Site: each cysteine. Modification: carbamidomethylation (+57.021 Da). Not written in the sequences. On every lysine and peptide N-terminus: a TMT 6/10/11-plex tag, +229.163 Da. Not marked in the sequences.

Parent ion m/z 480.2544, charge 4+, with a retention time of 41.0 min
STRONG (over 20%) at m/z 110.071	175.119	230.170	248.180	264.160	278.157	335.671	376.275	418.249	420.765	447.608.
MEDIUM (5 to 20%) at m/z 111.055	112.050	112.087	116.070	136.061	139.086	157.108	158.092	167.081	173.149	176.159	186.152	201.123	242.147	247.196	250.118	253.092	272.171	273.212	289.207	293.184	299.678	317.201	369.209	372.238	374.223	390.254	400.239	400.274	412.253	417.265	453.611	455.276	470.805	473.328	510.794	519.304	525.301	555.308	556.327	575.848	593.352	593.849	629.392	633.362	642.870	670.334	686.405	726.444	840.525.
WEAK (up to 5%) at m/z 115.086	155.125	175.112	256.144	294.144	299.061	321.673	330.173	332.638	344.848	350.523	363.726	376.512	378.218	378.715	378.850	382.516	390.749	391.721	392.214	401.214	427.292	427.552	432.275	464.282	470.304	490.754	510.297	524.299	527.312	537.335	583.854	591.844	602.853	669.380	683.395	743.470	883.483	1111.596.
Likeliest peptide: STHDLQS(+79.97)PPNKR (prob. 99%)
Modified residues: phosphorylation on S7
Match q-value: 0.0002
Organism: Homo sapiens
Stretches of unproven order: Q6-S7, P9-K11
Explained peaks:
ion	m/z
immonium H	110.071
intact tag	230.170
b4^2	335.671
y5^2	420.765
b2	418.249
y1	175.119
b3^2	278.157
b4	670.334
b1	317.201
a2	390.254
y7-H3PO4^2	519.304
y4^2	372.238
immonium R-NH3	112.087
b2-H2O	400.239
y9-H3PO4^2	633.362
internal LQ	242.147
b3	555.308
y8-H3PO4^2	575.848
a1	289.207
y6-H3PO4^2	455.276
internal HD	253.092
y5	840.525
y1-NH3	158.092
y1-H2O	157.108
y4-NH3	726.444
y3-NH3	629.392
y5-NH3^2	412.253
y4	743.470
a3	527.312
b5^2	392.214
b7-H3PO4^2	490.754
y4-NH3^2	363.726

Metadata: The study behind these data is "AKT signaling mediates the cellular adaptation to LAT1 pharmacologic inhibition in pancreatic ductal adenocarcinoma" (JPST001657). Species: Homo sapiens. Protease for the digest: trypsin. The measurements were made on Q Exactive.